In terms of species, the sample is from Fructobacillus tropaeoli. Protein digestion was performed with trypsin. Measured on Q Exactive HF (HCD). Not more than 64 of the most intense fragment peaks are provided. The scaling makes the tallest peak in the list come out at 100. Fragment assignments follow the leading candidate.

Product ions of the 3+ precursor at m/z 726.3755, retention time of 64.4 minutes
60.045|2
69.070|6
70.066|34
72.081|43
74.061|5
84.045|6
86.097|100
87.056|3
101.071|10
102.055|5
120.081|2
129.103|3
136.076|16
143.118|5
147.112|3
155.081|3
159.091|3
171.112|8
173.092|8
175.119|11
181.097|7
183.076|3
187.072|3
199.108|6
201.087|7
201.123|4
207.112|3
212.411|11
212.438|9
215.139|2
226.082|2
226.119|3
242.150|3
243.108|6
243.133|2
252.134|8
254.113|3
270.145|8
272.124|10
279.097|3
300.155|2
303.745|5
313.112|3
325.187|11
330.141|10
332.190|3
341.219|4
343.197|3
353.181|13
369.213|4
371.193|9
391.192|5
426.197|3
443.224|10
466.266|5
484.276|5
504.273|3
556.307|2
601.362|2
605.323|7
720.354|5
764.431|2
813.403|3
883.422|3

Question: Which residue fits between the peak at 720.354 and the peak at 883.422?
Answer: The distance between the peaks is 163.068, which fits the residue mass of tyrosine (Y), 163.063.

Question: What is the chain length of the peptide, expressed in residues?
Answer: A total of 20 residues.

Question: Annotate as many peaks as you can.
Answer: 175.12 = y1, 391.19 = y3, 504.27 = y4, 605.32 = y5, 720.35 = y6, 883.42 = y7, 201.09 = b2, 272.12 = b3, 371.19 = b4, 484.28 = b5, 813.40 = b8, 183.08 = b2-H2O, 254.11 = b3-H2O, 353.18 = b4-H2O, 466.27 = b5-H2O, 102.06 = a1, 173.09 = a2, 343.20 = a4, 143.12 = int. AV-CO, 171.11 = int. AV, 181.10 = int. PT-H2O, 199.11 = int. PT, 201.12 = int. LS, 215.14 = int. TL, 242.15 = int. QI, 243.11 = int. NQ, 252.13 = int. PTA-H2O, 270.15 = int. PTA, 279.10 = int. YD, 330.14 = int. SNQ, 369.21 = int. PTAV, 443.22 = int. LSNQ, 60.05 = immonium S, 70.07 = immonium P, 72.08 = immonium V, 74.06 = immonium T, 84.05 = immonium E-H2O, 86.10 = immonium L/I, 87.06 = immonium N, 101.07 = immonium Q, 136.08 = immonium Y

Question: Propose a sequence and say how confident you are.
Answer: EAAVLSNQIPTAVYDTLTDR
Confidence: 0.99

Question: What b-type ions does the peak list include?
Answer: b2, b3, b4, b5 and b8.

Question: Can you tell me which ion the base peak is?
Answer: The ion immonium L/I gives the peak at m/z 86.097; it corresponds to the immonium ion of leucine or isoleucine.

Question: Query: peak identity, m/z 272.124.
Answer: At m/z 272.124: b3, corresponding to the first 3 residues (EAA), charge 1+.

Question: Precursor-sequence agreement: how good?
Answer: m/z (calc) = 726.3743; error = +1.6 ppm.